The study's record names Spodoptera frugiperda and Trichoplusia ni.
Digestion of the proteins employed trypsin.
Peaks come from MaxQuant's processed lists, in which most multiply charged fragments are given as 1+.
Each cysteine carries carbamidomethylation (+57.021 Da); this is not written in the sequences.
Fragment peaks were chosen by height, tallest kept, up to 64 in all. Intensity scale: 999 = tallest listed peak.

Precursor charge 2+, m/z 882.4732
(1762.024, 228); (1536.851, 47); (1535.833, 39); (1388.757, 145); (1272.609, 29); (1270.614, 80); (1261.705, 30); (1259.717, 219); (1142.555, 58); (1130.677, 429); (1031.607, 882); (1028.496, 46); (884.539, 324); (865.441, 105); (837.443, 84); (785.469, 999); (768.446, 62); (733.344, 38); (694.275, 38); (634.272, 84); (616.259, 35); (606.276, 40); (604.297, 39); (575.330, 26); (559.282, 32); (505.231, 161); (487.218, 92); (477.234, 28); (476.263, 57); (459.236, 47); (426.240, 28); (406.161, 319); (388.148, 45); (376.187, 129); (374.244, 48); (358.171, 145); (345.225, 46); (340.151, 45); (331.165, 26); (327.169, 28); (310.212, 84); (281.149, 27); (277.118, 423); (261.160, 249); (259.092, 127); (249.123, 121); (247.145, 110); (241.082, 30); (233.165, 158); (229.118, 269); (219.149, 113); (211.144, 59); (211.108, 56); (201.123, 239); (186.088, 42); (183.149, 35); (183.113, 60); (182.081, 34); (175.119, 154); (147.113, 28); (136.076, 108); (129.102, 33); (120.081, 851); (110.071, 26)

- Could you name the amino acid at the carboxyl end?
  Arginine, symbol R.

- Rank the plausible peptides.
  #1 EVFEEVFVPLVMGIR: very high, 99%

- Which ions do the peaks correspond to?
  175.119 -> y1, 345.225 -> y3, 476.263 -> y4, 575.330 -> y5, 785.469 -> y7, 884.539 -> y8, 1031.607 -> y9, 1130.677 -> y10, 1259.717 -> y11, 1388.757 -> y12, 1535.833 -> y13, 229.118 -> b2, 376.187 -> b3, 505.231 -> b4, 634.272 -> b5, 733.344 -> b6, 459.236 -> y4-NH3, 768.446 -> y7-NH3, 211.108 -> b2-H2O, 487.218 -> b4-H2O, 616.259 -> b5-H2O, 201.123 -> a2, 477.234 -> a4, 606.276 -> a5, 183.149 -> internal PL-CO, 211.144 -> internal PL, 219.149 -> internal VF-CO, 241.082 -> internal EE-H2O, 247.145 -> internal VF, 249.123 -> internal FE-CO, 259.092 -> internal EE, 277.118 -> internal FE, 310.212 -> internal VPL, 388.148 -> internal FEE-H2O, 406.161 -> internal FEE, 120.081 -> imm. F

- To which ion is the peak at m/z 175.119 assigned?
  m/z 175.119 is y1: the last residue (R), charge 1+.

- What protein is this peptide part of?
  Ubiquitin conjugation factor E4 B (LOC118272028, A0A9R0DM84, Spodoptera frugiperda), residues 451 to 465; it is shared, with other genes numbering 1.

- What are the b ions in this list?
  b2, b3, b4, b5 and b6.